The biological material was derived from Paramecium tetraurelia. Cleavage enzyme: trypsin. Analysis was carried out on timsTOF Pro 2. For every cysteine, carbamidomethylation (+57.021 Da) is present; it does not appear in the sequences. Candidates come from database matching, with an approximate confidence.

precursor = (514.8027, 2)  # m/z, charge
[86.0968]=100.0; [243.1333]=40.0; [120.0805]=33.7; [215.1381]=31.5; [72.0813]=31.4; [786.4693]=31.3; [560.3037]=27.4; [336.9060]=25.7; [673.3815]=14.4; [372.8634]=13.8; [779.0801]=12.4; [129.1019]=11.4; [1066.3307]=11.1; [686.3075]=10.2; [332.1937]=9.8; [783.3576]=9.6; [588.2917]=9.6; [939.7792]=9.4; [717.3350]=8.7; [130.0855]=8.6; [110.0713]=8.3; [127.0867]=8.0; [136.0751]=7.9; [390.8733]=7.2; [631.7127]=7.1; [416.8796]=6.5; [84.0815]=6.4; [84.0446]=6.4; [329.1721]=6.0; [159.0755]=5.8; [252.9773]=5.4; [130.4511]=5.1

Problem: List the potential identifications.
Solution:
* LEIIDLNAK | high, 99%

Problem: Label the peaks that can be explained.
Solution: 84.0446 imm. E-H2O; 84.0815 imm. K-NH3; 86.0968 imm. L/I; 129.1019 y1-H2O; 130.0855 y1-NH3; 215.1381 a2; 243.1333 b2; 332.1937 y3; 560.3037 y5; 673.3815 y6; 786.4693 y7

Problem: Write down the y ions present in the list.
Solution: y3, y5, y6 and y7.